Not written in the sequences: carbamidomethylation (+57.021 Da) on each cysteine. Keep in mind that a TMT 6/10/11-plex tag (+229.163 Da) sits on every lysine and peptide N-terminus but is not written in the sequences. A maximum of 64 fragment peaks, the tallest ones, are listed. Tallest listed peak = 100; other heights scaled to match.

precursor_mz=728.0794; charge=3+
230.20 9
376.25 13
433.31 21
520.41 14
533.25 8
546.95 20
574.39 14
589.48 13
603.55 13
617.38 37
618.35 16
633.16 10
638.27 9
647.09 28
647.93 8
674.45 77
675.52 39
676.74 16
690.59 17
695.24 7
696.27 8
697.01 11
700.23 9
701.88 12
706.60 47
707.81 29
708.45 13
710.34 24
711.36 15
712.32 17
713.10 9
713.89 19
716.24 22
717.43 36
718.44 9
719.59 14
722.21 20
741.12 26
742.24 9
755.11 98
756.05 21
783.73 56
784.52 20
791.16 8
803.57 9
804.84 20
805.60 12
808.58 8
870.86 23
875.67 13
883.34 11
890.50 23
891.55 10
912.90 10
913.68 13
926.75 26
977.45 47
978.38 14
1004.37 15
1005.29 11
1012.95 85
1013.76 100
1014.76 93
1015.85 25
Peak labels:
  376.25 y_1+
  433.31 y_2+
  520.41 y_3+
  546.95 b_9++
  574.39 b_3+
  603.55 b_10++
  617.38 y_4+
  618.35 y_4+ M+1
  647.09 b_11++
  674.45 y_5+
  675.52 y_5+ M+1
  690.59 b_12++
  722.21 p-H2O+++
  755.11 b_13++
  783.73 b_14++
  803.57 y_6+
  875.67 b_16++
  883.34 y_16++
  890.50 y_7+
  891.55 y_7+ M+1
  926.75 y_17++
  977.45 y_8+
  978.38 y_8+ M+1
Call: TSRPPGPGLLSSEGPSGK
Estimated confidence: 99%
Molecular formula: C89[13C]8H162N24[15N]2O30 | Calculated monoisotopic mass: 2181.2159 Da | Precursor error: +0.2 ppm | Share of listed intensity explained: 42% | Cleavages seen: 12 of 17 | Species: Homo sapiens | Measured neutral mass: 2181.216 Da | Order not fixed by the main ion series: P4-L9

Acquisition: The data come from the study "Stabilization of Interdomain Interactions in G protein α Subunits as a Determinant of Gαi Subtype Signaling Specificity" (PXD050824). Sample organism: Homo sapiens. Digestion was done with trypsin. Which instrument and fragmentation? Orbitrap Fusion and CID. The fragment scans are low resolution (about ±0.5 m/z).